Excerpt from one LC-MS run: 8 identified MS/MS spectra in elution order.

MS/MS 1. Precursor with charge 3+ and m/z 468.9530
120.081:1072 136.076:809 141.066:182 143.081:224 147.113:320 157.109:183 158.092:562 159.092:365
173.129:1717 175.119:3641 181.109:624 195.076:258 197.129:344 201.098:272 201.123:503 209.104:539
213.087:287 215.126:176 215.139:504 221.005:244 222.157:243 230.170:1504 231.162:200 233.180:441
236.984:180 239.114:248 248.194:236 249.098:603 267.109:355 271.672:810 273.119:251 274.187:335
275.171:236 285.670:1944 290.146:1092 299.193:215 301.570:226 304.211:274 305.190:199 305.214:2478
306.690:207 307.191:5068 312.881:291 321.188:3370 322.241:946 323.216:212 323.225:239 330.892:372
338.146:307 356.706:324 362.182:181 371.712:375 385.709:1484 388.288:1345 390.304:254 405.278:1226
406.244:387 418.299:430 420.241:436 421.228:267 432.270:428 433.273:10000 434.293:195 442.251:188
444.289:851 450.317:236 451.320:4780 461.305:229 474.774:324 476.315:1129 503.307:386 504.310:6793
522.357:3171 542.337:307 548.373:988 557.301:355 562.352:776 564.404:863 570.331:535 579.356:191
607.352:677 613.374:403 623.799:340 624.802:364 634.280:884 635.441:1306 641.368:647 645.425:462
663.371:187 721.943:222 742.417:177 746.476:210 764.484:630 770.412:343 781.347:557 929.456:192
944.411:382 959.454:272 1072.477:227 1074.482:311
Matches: {"[TMTpro]-QAHELAK[TMTpro]": "confident, 99%"}
Explained intensity: 49%
Protein match: GTPase NRas (Nras, Q04970)
Taxon: Rattus norvegicus
Peak labels: b1 433.273; b2 504.310; y1 451.320; b3^2+ 321.188; y2 522.357; whole tag 305.214; b4^2+ 385.709; y3 635.441; a1 405.278; a2 476.315; b3 641.368; y4 764.484; internal AH-CO 181.109; internal HE-H2O 249.098; internal AH 209.104; a3 613.374; internal HE 267.109; b4 770.412; internal AHE 338.146; internal HE-CO 239.114; y4-H2O 746.476; y1-NH3 434.293; b5^2+ 442.251; a4 742.417

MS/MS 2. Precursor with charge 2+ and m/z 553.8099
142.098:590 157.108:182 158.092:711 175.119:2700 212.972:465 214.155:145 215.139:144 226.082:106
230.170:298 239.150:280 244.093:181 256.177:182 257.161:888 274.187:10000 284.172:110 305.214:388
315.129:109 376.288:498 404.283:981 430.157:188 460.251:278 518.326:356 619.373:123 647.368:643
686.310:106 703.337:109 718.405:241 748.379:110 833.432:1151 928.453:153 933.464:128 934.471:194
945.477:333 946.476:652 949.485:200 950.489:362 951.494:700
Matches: {"[TMTpro]-VNEADVR": "confident, 99%"}
Explained intensity: 81%
Protein match: Disks large homolog 1 (Dlg1, Q62696)
Taxon: Rattus norvegicus
Peak labels: y2 274.187; y1 175.119; b5 833.432; b1 404.283; y2-NH3 257.161; y1-NH3 158.092; b3 647.368; a1 376.288; whole tag 305.214; b2 518.326; y4 460.251; b4 718.405; internal NEAD 430.157; y2-H2O 256.177; y1-H2O 157.108; internal NE 244.093; a3 619.373; y6 703.337; internal NEA 315.129; internal NE-H2O 226.082; y6-NH3 686.310

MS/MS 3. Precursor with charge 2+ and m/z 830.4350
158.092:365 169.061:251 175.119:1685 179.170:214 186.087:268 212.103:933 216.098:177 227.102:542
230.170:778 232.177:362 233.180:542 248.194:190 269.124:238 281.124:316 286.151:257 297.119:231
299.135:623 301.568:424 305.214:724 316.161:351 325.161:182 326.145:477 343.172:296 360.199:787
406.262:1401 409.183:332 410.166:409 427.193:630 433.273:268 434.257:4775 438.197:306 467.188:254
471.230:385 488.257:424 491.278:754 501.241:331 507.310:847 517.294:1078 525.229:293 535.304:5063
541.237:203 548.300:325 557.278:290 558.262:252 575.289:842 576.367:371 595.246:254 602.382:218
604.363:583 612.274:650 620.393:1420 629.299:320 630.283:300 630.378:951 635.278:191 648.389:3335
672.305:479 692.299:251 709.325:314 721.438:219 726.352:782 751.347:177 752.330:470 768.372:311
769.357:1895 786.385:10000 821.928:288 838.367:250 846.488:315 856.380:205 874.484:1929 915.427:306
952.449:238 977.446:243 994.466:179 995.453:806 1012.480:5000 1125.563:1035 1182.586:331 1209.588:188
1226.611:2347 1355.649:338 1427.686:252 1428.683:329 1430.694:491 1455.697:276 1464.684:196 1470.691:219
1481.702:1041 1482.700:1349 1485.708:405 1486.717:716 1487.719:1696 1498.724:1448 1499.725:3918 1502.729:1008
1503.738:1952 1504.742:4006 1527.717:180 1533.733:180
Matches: {"[TMTpro]-ETLPEPNSQGQR": "confident, 99%"}
Explained intensity: 63%
Protein match: Ubiquitin-like protein 3 (Ubl3, Q5BJT2)
Taxon: Rattus norvegicus
Peak labels: y7 786.385; b2 535.304; y9 1012.480; b1 434.257; b3 648.389; y11 1226.611; b5 874.484; y7-NH3 769.357; y1 175.119; a3 620.393; a1 406.262; b2-H2O 517.294; y10 1125.563; b3-H2O 630.378; internal PN 212.103; a2 507.310; y5 575.289; y9-NH3 995.453; y3 360.199; whole tag 305.214; internal PNSQGQ 612.274; internal PNSQ 427.193; internal PNS 299.135; internal PE 227.102; y6-NH3 672.305; y4 488.257; y4-NH3 471.230; y1-NH3 158.092; internal PNS-H2O 281.124; a5 846.488; y7-H2O 768.372; internal PEPN 438.197; y8 915.427; y3-NH3 343.172; internal PEPNS 525.229; y5-H2O 557.278; precursor-NH3^2+ 821.928; internal QG 186.087; y2-NH3 286.151; y5-NH3 558.262; y11-NH3 1209.588; y9-H2O 994.466; internal SQ 216.098

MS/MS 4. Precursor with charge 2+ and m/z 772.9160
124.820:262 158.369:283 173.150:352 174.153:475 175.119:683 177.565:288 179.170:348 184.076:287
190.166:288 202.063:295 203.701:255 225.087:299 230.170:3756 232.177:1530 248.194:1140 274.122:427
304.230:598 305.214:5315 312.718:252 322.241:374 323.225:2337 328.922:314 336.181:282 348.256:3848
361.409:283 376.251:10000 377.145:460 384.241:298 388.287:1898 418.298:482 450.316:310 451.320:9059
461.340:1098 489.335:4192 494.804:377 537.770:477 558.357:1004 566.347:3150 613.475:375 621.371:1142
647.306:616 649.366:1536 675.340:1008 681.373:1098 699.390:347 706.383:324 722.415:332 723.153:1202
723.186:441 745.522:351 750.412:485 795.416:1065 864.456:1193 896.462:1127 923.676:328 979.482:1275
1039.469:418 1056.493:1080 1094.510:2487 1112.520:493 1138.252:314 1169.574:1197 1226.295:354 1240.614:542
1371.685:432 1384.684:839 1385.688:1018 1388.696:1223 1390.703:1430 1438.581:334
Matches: {"[TMTpro]-ALC[Carbamidomethyl]TNDDK[TMTpro]": "confident, 99%"}
Explained intensity: 61%
Peak labels: b1 376.251; y1 451.320; whole tag 305.214; b2 489.335; a1 348.256; y2 566.347; b7 1094.510; b3 649.366; b6 979.482; y7 1169.574; b5 864.456; a3 621.371; y5 896.462; y3 681.373; a2 461.340; y6 1056.493; y4 795.416; b4 750.412; internal LC[Carbamidomethyl] 274.122; y6-NH3 1039.469; a4 722.415

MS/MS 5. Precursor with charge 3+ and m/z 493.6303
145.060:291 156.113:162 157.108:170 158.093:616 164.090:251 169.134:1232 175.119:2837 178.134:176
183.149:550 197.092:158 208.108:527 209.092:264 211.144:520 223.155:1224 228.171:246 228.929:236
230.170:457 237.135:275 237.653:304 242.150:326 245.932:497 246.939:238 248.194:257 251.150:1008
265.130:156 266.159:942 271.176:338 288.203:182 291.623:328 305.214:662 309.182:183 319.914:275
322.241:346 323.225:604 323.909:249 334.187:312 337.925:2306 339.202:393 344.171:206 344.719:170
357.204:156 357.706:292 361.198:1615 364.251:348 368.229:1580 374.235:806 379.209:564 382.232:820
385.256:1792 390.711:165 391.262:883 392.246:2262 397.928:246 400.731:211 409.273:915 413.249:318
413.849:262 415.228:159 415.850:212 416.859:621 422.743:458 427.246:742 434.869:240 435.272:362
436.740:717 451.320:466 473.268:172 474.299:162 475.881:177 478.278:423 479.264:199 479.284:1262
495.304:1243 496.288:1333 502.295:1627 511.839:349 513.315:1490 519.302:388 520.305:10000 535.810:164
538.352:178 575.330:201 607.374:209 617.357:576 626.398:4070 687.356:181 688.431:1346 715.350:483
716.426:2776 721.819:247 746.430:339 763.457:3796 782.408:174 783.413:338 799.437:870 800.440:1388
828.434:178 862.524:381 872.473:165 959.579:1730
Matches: {"[TMTpro]-SQPVHIQPLR": "confident, 99%"}
Explained intensity: 64%
Protein match: Growth factor receptor-bound protein 10 (Grb10, P0CE43)
Taxon: Rattus norvegicus
Peak labels: b2 520.305; y5 626.398; y6 763.457; y1 175.119; b4 716.426; b1 392.246; y3 385.256; y8 959.579; b2-H2O 502.295; y3-NH3 368.229; y4 513.315; a4 688.431; y4-NH3 496.288; y4-H2O 495.304; internal HI-CO 223.155; internal HI 251.150; y6^2+ 382.232; b5^2+ 427.246; whole tag 305.214; y1-NH3 158.093; b3 617.357; internal HIQ 379.209; internal PL-CO 183.149; internal PL 211.144; internal VHIQ 478.278; internal IQP 339.202; y7 862.524; a1 364.251; y6-NH3 746.430; y2-NH3 271.176; internal IQ 242.150; internal PVH 334.187; internal VH 237.135; internal PVHIQ 575.330; y2 288.203; y1-H2O 157.108; y9-NH3^2+ 535.810

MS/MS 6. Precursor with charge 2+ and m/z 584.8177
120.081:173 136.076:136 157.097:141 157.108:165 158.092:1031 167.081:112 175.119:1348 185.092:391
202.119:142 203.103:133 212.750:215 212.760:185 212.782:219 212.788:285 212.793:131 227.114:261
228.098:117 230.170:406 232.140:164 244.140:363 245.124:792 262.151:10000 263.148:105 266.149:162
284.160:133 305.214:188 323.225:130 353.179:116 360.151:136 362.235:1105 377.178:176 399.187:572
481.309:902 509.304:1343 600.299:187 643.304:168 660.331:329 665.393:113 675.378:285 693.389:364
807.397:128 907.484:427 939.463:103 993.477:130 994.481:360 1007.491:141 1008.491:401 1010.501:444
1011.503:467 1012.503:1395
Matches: {"[TMTpro]-GFPSVDSR": "confident, 99%"}
Explained intensity: 77%
Protein match: Heterogeneous nuclear ribonucleoprotein L (Hnrnpl, F1LQ48)
Taxon: Rattus norvegicus
Peak labels: y2 262.151; y1 175.119; b2 509.304; b1 362.235; y1-NH3 158.092; a2 481.309; y2-NH3 245.124; internal PSVD 399.187; b6 907.484; internal PS 185.092; b4 693.389; y2-H2O 244.140; y6 660.331; b4-H2O 675.378; whole tag 305.214; y3 377.178; immonium F 120.081; y6-NH3 643.304; y1-H2O 157.108; internal PSV-H2O 266.149; internal PS-CO 157.097; y3-NH3 360.151; internal PSV 284.160; y7 807.397; a4 665.393; internal PS-H2O 167.081

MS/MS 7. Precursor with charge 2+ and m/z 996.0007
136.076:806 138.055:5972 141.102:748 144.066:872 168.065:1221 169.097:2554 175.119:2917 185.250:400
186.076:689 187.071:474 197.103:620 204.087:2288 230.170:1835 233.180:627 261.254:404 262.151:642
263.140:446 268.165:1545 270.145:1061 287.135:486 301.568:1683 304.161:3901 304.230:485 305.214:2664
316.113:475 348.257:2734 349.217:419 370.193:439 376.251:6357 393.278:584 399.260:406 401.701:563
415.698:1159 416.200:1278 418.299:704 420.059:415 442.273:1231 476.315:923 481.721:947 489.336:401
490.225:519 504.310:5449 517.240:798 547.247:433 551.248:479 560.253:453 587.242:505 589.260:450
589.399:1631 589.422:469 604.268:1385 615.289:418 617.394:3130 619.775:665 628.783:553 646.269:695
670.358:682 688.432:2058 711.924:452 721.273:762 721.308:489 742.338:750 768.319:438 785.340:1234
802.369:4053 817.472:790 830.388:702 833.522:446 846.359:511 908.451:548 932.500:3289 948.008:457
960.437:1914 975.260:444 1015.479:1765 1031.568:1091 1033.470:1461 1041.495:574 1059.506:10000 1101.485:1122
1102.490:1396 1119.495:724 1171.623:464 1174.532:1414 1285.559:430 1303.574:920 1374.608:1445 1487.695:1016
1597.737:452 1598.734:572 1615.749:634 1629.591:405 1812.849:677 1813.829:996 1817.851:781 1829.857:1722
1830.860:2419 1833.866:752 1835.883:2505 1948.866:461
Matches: {"[TMTpro]-AQLAEDVGTPTGGGEER": "confident, 99%"}
Explained intensity: 52%
Protein match: pantothenate kinase (Pank1, A0A8I5ZUU2)
Taxon: Rattus norvegicus
Peak labels: y11 1059.506; b1 376.251; b2 504.310; y8 802.369; y2 304.161; b6 932.500; b3 617.394; y1 175.119; a1 348.257; whole tag 305.214; b4 688.432; y10 960.437; a3 589.399; y14 1374.608; y12 1174.532; y6 604.268; y8-NH3 785.340; b7 1031.568; y15 1487.695; a2 476.315; y13 1303.574; b5 817.472; y16 1615.749; y11-H2O 1041.495; y16-NH3 1598.734; y4 490.225; y6-NH3 587.242; y2-NH3 287.135; internal AED 316.113; internal GE 187.071; b9-H2O 1171.623; y16-H2O 1597.737; y5 547.247; y13-H2O 1285.559

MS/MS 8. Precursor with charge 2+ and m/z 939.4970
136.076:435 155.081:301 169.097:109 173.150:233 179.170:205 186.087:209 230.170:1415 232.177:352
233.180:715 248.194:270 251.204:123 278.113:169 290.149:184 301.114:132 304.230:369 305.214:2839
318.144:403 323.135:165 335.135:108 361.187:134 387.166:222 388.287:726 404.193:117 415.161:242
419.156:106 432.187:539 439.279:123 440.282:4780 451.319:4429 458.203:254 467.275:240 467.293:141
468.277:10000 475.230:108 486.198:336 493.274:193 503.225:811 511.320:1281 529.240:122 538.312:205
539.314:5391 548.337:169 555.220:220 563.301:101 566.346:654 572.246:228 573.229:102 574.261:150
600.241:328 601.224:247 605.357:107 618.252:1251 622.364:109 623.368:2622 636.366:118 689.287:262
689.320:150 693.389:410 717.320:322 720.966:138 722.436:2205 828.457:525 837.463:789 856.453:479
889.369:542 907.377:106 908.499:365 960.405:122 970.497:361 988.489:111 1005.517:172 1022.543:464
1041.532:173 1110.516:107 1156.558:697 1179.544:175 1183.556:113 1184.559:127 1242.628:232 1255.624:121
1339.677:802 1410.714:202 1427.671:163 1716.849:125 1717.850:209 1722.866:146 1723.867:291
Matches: {"[TMTpro]-YAPGYNADVGDK[TMTpro]": "confident, 99%"}
Explained intensity: 79%
Peak labels: b1 468.277; b2 539.314; a1 440.282; y1 451.319; whole tag 305.214; y3 623.368; y4 722.436; a2 511.320; internal PGYNAD 618.252; internal PGYNA 503.225; y10 1339.677; y5 837.463; b8 1156.558; y2 566.346; internal PGYN 432.187; a5 828.457; b5 856.453; y7 1022.543; immonium Y 136.076; b4 693.389; internal PGY 318.144; y6 908.499; b6 970.497; internal PG 155.081; y9 1242.628; internal NA 186.087; y11 1410.714; b7 1041.532; y7-NH3 1005.517; y2-H2O 548.337; internal YN 278.113; b11 1427.671; internal NAD 301.114; b9 1255.624; b3 636.366; internal AP 169.097; internal GYN 335.135; y3-H2O 605.357

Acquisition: Source species: Rattus norvegicus. The sample: material: whole brain. Proteolysis: trypsin. The instrument was Orbitrap Fusion, and the fragmentation method was HCD.